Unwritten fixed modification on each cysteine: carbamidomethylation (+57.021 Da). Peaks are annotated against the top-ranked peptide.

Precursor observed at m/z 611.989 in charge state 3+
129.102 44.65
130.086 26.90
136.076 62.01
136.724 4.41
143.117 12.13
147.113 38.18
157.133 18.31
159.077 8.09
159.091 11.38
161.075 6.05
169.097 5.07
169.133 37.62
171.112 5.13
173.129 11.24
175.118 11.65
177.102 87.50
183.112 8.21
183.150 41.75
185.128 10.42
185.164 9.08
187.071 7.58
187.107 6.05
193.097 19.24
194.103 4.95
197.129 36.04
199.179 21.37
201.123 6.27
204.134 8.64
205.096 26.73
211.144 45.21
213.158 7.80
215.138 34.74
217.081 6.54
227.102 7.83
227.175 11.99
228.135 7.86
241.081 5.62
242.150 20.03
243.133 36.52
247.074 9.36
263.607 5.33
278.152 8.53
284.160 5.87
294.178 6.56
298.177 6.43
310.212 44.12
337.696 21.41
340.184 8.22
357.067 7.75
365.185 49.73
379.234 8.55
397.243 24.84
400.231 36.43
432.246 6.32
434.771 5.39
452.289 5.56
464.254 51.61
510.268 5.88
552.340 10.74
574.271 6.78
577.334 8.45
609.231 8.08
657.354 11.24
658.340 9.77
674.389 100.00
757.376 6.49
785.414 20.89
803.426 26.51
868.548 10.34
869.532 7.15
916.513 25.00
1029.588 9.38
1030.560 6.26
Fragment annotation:
y1	147.113
y2	278.152
y3	365.185
y4	464.254
y5	577.334
y6	674.389
y6++	337.696
y7	803.426
y8	916.513
y9	1029.588
b2	205.096
b6	609.231
y1-H2O	129.102
y1-NH3	130.086
y6-NH3	657.354
y7-H2O	785.414
a2	177.102
int. SPV	284.160
int. PVL	310.212
int. LEP	340.184
int. SPVL	397.243
int. PVLLE	552.340
What it could be:
  GFMDASPVLLEPIVSMK (very high)
Mods: none | Elemental formula: C83H136N18O24S2 | Bonds covered: 11 of 16 | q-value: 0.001 | Residues whose order the peaks leave open: G1-F2, M3-S6, P7-V8

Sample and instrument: Conditions of this sample: organism: human gut metagenome; material: feces. The proteins were cleaved with trypsin. MS used: Q Exactive HF.